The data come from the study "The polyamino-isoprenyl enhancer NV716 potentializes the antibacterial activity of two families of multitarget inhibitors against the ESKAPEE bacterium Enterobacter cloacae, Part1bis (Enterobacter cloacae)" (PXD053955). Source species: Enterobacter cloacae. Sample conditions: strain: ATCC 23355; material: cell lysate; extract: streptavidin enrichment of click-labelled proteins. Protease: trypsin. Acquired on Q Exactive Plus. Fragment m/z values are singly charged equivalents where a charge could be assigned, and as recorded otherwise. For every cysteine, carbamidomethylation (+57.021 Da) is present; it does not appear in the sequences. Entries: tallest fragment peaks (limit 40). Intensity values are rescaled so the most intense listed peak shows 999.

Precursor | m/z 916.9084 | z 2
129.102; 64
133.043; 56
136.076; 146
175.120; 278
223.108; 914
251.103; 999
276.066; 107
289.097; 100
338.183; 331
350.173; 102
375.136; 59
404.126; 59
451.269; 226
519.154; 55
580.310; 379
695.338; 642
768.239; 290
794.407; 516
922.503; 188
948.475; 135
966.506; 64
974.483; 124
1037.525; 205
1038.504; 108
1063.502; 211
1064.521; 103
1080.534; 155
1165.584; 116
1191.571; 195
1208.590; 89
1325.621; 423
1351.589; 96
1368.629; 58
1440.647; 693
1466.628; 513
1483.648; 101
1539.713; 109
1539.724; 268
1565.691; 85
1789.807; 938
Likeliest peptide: SYVDCQDK(carb)VDELYR, probability 0.80
Measured neutral mass: 1831.802 Da
Annotation: 133.043 C(cam) immonium, 136.076 Y immonium, 175.120 y1, 223.108 a2, 251.103 b2, 276.066 int DC, 289.097 int CQ, 338.183 y2, 350.173 b3, 375.136 int VDC, 404.126 int DCQ, 451.269 y3, 519.154 int DCQD, 580.310 y4, 695.338 y5, 794.407 y6, 948.475 y7-NH3, 1063.502 y8-NH3, 1064.521 y8-NH3+i, 1080.534 y8, 1191.571 y9-NH3, 1208.590 y9, 1351.589 y10-NH3, 1368.629 y10, 1466.628 y11-NH3, 1483.648 y11, 1565.691 y12-NH3